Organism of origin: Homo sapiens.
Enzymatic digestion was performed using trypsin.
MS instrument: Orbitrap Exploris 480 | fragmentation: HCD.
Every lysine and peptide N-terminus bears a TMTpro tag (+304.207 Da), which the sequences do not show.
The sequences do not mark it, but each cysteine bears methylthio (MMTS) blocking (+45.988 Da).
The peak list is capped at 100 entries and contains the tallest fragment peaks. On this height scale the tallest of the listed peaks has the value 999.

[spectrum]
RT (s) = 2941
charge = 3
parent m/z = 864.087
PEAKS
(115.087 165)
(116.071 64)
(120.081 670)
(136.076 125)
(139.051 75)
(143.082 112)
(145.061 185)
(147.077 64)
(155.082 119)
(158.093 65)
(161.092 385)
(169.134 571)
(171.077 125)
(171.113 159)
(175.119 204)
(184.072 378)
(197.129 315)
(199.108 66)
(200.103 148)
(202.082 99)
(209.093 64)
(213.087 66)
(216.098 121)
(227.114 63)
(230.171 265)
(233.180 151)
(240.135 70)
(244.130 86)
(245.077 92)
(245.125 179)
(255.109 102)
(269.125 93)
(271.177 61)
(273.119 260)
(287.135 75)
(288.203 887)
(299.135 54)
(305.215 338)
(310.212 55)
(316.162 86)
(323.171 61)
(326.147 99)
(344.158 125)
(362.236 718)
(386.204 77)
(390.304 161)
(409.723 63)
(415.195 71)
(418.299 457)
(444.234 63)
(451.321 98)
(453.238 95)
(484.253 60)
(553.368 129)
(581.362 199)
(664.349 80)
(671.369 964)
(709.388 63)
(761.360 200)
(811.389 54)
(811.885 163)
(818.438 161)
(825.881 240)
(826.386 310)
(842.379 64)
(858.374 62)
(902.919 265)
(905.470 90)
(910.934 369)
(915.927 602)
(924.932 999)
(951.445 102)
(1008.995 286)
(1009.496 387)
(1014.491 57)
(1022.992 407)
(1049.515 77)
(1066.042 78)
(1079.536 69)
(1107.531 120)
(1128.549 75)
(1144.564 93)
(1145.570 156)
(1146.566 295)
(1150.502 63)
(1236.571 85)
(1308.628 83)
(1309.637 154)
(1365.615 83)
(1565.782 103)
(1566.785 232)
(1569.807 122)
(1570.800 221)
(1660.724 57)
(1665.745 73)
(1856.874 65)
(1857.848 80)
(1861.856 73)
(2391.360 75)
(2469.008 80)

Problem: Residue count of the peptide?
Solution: Residue count: 23.

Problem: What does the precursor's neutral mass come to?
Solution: Result 2589.239 Da; calc: (m/z − 1.00728) × 3.

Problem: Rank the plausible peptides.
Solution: GPPDFSSDEEREPTPVLGSGAAA
Chance of being right: 99%

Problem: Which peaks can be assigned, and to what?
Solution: 161.092 = y2+, 362.236 = b1+, 671.369 = b4+, 818.438 = b5+, 905.470 = b6+, 1107.531 = b8+, 1236.571 = b9+, 1365.615 = b10+, 761.360 = b11++, 825.881 = b12++, 924.932 = b14++, 1022.992 = b16++, 1079.536 = b17++, 143.082 = y2-H2O+, 415.195 = y6-H2O+, 951.445 = y19-H2O++, 915.927 = b14-H2O++, 184.072 = internal GSG-H2O, 200.103 = internal GAA, 202.082 = internal GSG, 216.098 = internal SGA, 273.119 = internal GSGA, 287.135 = internal SGAA, 310.212 = internal PVL, 484.253 = internal REPT, 120.081 = F immonium, 305.215 = cleaved tag, 826.386 = b12++ isotope

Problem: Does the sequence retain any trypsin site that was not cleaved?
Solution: The peptide has 1, after R11.

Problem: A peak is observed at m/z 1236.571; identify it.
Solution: m/z 1236.571: b9+, the first 9 residues (GPPDFSSDE), charge 1+.

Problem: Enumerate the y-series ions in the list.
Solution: y2.